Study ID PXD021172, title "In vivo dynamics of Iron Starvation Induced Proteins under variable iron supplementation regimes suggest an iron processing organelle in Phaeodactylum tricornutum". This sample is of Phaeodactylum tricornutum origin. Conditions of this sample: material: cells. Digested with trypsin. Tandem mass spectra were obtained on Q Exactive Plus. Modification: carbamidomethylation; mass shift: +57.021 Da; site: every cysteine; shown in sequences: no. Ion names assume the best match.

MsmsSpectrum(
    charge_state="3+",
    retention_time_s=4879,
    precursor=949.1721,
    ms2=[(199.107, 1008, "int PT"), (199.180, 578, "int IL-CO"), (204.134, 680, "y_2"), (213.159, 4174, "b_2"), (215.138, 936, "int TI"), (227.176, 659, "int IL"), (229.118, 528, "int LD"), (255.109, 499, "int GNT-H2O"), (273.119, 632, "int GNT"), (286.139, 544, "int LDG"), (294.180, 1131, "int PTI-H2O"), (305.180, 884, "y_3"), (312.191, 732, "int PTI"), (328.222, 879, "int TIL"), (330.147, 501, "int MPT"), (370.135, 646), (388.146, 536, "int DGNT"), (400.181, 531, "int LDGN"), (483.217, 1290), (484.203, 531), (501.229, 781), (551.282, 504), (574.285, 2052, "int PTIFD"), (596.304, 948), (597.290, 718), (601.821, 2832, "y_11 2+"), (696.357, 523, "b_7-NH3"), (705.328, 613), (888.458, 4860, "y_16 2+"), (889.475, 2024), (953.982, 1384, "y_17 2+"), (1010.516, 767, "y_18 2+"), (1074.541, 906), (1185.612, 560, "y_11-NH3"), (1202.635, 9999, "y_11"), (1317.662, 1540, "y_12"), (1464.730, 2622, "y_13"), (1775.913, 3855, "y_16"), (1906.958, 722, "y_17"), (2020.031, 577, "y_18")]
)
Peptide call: LVLDGNTILMPTIFDPSELRTDVTGK
Confidence in the match: 0.90
Alternative assignments: none
Mods: none
Molecular formula: C126H209N31O41S
Precursor mass error: +0.1 ppm
Backbone bonds with an ion: 9 of 25
Taxon: Phaeodactylum tricornutum
Precursor neutral mass: 2844.494 Da
Order not shown by the fragments: L1-V2, L3-I8, P11-I13, P16-V23, G25-K26